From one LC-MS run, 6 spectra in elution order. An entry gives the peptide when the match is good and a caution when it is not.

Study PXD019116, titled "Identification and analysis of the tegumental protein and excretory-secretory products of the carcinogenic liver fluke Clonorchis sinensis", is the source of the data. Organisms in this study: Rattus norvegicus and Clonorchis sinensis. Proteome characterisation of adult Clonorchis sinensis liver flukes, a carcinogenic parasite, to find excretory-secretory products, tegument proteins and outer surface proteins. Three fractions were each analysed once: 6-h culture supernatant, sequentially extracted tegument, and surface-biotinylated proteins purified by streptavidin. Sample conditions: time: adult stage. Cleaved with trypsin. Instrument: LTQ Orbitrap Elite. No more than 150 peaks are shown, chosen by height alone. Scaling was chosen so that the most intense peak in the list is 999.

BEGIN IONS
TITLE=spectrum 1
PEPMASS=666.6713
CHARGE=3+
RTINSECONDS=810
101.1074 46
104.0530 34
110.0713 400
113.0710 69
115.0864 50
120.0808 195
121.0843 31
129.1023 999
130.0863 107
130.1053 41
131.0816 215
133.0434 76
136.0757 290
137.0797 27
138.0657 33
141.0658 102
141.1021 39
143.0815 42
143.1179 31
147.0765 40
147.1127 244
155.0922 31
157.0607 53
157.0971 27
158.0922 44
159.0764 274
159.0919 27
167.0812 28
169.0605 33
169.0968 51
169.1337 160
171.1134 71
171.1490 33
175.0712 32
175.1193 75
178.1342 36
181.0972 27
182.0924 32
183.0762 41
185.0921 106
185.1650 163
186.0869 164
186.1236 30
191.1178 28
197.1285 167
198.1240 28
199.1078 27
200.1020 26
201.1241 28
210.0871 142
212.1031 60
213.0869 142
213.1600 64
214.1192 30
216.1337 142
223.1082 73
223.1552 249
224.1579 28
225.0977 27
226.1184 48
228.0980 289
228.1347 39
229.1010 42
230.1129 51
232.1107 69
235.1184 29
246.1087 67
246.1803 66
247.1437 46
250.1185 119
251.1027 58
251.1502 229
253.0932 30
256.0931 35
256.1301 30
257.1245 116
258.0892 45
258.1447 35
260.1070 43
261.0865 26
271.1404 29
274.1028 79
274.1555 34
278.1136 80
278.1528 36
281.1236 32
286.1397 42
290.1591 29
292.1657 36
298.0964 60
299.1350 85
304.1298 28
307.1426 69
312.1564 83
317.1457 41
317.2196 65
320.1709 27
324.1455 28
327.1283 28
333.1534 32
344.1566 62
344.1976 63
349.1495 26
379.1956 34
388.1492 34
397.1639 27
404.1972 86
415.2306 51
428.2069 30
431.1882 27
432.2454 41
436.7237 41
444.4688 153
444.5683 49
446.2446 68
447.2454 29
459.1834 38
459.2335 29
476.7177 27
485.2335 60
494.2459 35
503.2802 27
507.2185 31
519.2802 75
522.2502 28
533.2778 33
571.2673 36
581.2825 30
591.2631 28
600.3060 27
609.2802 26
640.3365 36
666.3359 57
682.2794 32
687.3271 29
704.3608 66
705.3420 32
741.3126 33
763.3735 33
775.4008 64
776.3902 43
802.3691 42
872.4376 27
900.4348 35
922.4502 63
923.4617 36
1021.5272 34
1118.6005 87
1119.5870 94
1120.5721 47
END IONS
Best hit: ASSAANYSKPVFANASDAVK
Assignment confidence: 99%
Bonds covered: 13 of 19; Precursor neutral mass: 1996.992 Da
Interpreted peaks: 101.1074: immonium K, 120.0808: immonium F, 121.0843: immonium F M+1, 129.1023: y1-H2O, 130.0863: y1-NH3, 130.1053: y1-H2O M+1, 131.0816: a2, 136.0757: immonium Y, 137.0797: immonium Y M+1, 141.0658: b2-H2O, 147.1127: y1, 159.0764: b2, 212.1031: internal-SAA-H2O, 228.0980: b3-H2O, 229.1010: b3-H2O M+1, 230.1129: internal-SAA, 246.1087: b3, 246.1803: y2, 256.0931: internal-ASD-H2O, 257.1245: internal-AAN, 274.1028: internal-ASD, 286.1397: internal-DAV, 299.1350: b4-H2O, 317.1457: b4, 317.2196: y3, 333.1534: internal-FAN, 344.1566: internal-SAAN, 344.1976: internal-PVF, 349.1495: internal-ANY, 379.1956: y8-H2O(2+), 388.1492: internal-NASD, 432.2454: y4, 519.2802: y5, 687.3271: y7-NH3, 704.3608: y7, 775.4008: y8, 922.4502: y9, 923.4617: y9 M+1, 1021.5272: y10, 1118.6005: y11

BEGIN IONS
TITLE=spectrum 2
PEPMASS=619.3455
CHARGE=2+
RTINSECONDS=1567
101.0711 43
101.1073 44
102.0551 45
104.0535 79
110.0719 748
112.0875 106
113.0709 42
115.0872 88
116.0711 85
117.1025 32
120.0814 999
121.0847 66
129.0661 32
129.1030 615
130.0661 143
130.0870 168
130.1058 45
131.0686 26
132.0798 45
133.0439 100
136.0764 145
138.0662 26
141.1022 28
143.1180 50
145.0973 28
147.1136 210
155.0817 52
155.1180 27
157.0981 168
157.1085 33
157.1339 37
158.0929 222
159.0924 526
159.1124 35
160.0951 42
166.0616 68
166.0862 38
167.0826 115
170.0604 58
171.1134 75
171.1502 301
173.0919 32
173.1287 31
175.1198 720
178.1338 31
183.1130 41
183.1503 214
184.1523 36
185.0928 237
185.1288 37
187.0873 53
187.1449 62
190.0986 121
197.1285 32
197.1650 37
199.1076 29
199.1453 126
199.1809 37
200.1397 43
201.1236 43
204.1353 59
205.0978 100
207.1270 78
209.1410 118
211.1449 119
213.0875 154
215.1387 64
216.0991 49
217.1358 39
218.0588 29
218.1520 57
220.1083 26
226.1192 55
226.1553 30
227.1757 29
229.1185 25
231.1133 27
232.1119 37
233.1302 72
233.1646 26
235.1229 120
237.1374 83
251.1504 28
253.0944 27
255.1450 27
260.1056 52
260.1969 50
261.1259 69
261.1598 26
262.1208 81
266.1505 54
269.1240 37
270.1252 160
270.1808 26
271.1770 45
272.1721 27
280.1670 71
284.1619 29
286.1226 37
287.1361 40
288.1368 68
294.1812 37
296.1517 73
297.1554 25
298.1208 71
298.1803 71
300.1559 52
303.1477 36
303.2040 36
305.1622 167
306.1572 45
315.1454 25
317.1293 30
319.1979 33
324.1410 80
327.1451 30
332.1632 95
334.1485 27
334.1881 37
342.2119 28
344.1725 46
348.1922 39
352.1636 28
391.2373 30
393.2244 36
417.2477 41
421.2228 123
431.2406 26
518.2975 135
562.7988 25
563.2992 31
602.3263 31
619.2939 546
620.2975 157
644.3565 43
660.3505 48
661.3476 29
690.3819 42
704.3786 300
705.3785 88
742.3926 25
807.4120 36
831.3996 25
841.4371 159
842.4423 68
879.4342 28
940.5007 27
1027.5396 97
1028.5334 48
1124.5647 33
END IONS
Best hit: LPSVHWTIER
Assignment confidence: 99%
Bonds covered: 8 of 9; Precursor neutral mass: 1236.676 Da
Interpreted peaks: 102.0551: immonium E, 110.0719: immonium H, 112.0875: immonium R-NH3, 157.1085: y1-H2O, 158.0929: y1-NH3, 159.0924: immonium W, 160.0951: immonium W M+1, 175.1198: y1, 183.1503: a2, 184.1523: a2 M+1, 211.1449: b2, 266.1505: internal-PSV-H2O, 270.1808: a3, 280.1670: b3-H2O, 284.1619: internal-PSV, 287.1361: y2-NH3, 298.1803: b3, 417.2477: y3, 421.2228: y6(2+), 518.2975: y4, 562.7988: y9(2+), 563.2992: y9(2+) M+1, 704.3786: y5, 705.3785: y5 M+1, 841.4371: y6, 842.4423: y6 M+1, 940.5007: y7, 1027.5396: y8

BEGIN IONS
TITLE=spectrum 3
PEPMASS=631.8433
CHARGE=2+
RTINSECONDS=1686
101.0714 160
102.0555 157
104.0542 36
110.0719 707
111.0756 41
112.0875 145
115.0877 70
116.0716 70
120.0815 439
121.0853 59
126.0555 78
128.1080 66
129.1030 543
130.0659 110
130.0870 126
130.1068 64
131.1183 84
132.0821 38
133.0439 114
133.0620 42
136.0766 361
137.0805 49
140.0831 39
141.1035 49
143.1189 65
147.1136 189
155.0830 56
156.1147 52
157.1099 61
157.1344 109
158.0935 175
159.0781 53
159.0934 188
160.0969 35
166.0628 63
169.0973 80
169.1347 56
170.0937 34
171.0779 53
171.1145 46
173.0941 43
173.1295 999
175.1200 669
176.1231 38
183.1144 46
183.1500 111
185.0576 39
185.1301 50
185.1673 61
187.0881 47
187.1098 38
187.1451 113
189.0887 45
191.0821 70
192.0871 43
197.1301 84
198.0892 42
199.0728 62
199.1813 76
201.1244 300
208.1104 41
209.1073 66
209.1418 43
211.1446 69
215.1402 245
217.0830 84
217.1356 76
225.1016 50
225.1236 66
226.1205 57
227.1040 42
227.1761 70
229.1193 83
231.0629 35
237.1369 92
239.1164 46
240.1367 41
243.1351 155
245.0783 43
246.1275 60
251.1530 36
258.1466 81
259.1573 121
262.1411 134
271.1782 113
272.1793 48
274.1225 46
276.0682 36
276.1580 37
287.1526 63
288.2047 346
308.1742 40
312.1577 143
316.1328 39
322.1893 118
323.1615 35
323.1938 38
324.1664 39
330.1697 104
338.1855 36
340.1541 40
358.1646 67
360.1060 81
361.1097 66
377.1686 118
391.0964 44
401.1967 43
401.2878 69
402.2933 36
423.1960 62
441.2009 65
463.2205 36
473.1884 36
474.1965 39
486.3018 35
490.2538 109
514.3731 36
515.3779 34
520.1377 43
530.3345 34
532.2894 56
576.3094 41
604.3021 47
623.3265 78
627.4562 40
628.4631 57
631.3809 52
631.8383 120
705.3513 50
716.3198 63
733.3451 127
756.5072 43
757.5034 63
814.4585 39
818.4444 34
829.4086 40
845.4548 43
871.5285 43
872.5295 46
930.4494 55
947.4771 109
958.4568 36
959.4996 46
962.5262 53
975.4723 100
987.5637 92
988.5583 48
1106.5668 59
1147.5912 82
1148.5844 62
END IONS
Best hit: RFNWELELR
Assignment confidence: 99%
Bonds covered: 7 of 8; Precursor neutral mass: 1261.672 Da
Interpreted peaks: 102.0555: immonium E, 112.0875: immonium R-NH3, 120.0815: immonium F, 121.0853: immonium F M+1, 157.1099: y1-H2O, 158.0935: y1-NH3, 159.0934: immonium W, 160.0969: immonium W M+1, 175.1200: y1, 176.1231: y1 M+1, 271.1782: y2-NH3, 272.1793: y2-NH3 M+1, 287.1526: b2-NH3, 288.2047: y2, 401.1967: b3-NH3, 530.3345: y4, 576.3094: a4, 604.3021: b4, 623.3265: precursor-NH3(2+), 631.8383: precursor(2+), 705.3513: a5, 716.3198: b5-NH3, 733.3451: b5, 829.4086: b6-NH3, 845.4548: y6, 947.4771: a7, 959.4996: y7, 975.4723: b7, 1106.5668: y8

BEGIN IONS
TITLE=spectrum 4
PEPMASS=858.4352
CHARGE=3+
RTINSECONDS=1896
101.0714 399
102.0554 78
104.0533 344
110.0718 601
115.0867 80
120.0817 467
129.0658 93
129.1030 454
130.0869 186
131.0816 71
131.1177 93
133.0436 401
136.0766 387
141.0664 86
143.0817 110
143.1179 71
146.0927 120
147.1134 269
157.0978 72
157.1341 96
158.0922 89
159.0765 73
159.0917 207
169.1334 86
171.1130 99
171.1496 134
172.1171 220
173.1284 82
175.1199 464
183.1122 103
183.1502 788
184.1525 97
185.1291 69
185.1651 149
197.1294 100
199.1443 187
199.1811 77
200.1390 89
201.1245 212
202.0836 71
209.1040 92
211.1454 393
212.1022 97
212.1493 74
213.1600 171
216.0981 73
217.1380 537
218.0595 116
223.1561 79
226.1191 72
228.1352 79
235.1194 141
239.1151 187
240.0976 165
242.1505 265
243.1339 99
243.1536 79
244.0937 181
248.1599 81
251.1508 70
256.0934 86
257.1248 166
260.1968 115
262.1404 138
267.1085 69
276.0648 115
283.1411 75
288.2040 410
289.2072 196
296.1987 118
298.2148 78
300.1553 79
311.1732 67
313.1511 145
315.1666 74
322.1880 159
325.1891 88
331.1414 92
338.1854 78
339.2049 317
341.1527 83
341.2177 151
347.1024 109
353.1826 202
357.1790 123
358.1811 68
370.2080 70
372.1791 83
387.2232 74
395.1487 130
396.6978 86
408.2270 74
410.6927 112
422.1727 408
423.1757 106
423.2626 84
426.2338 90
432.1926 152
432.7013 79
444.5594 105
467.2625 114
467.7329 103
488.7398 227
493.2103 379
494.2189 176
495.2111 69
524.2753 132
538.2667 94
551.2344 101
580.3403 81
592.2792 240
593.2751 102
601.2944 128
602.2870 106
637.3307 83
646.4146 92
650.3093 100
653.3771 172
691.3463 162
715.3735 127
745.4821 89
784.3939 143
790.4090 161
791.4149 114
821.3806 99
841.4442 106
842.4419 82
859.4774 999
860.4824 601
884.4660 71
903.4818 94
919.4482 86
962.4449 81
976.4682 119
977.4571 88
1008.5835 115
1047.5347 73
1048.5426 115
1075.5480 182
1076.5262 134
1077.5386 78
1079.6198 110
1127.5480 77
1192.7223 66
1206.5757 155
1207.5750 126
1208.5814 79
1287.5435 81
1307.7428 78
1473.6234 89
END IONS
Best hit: DELVVQYEVRFAGGIDC[+57.0215]AGAYIK
Assignment confidence: 60%
Precursor neutral mass: 2572.284 Da
Interpreted peaks: 101.0714: immonium Q, 102.0554: immonium E, 120.0817: immonium F, 129.1030: y1-H2O, 130.0869: y1-NH3, 133.0436: immonium C(cam), 136.0766: immonium Y, 147.1134: y1, 260.1968: y2, 423.2626: y3, 790.4090: y15-H2O(2+), 976.4682: b8

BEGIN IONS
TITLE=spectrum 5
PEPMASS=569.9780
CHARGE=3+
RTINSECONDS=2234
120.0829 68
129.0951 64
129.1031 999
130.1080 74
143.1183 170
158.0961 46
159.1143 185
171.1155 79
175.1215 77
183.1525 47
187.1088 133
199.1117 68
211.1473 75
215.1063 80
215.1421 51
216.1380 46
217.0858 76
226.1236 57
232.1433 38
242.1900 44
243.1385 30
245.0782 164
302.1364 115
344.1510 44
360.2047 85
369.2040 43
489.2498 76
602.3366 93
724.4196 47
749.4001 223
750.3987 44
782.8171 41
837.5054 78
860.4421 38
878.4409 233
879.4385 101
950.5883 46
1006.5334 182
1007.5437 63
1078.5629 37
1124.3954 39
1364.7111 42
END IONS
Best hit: GIGTDENAIIEILGHR
Assignment confidence: 90%
Bonds covered: 6 of 15; Precursor neutral mass: 1706.912 Da
Interpreted peaks: 143.1183: a2, 158.0961: y1-NH3, 171.1155: b2, 175.1215: y1, 369.2040: y3, 724.4196: y6, 837.5054: y7, 950.5883: y8

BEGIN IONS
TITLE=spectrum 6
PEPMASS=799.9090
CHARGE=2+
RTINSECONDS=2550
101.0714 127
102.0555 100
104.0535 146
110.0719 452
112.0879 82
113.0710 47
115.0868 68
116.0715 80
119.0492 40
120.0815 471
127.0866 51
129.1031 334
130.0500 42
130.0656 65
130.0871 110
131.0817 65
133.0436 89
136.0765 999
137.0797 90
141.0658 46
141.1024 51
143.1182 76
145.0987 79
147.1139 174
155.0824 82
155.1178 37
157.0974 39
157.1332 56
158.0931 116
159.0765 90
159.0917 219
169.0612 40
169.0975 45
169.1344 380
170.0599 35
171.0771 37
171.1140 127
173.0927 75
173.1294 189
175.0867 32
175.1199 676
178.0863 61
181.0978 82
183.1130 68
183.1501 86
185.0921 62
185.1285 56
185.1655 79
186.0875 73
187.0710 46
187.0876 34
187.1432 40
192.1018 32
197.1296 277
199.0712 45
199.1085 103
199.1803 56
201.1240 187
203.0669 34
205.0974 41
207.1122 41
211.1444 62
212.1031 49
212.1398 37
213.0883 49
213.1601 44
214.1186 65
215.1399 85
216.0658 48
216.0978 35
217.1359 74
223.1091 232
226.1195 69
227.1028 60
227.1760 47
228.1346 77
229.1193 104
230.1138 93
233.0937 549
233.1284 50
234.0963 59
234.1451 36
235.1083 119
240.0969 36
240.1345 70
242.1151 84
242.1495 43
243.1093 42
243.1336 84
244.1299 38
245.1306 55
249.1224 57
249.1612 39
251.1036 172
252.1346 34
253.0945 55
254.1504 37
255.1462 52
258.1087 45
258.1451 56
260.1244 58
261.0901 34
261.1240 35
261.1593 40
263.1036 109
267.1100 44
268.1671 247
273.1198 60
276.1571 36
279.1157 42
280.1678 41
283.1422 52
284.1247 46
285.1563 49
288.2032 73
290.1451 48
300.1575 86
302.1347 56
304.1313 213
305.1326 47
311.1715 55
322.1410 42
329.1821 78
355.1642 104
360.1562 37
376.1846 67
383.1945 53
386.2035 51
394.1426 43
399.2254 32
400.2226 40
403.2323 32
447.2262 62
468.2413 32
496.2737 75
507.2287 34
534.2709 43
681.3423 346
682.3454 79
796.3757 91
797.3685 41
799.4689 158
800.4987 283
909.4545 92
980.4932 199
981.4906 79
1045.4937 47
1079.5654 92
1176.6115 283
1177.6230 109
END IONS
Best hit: YSATPVALDFMLDR
Assignment confidence: 99%
Bonds covered: 12 of 13; Precursor neutral mass: 1597.803 Da
Interpreted peaks: 104.0535: immonium M, 112.0879: immonium R-NH3, 120.0815: immonium F, 136.0765: immonium Y, 137.0797: immonium Y M+1, 158.0931: y1-NH3, 175.1199: y1, 223.1091: a2, 233.0937: b2-H2O, 234.0963: b2-H2O M+1, 242.1151: internal-SAT-H2O, 251.1036: b2, 260.1244: internal-SAT, 268.1671: internal-PVA, 273.1198: y2-NH3, 290.1451: y2, 300.1575: internal-ALD, 304.1313: b3-H2O, 305.1326: b3-H2O M+1, 322.1410: b3, 386.2035: y3-NH3, 394.1426: internal-DFM, 399.2254: internal-VALD, 403.2323: y3, 447.2262: internal-ALDF, 507.2287: internal-LDFM, 534.2709: y4, 681.3423: y5, 682.3454: y5 M+1, 796.3757: y6, 909.4545: y7, 980.4932: y8, 981.4906: y8 M+1, 1079.5654: y9, 1176.6115: y10, 1177.6230: y10 M+1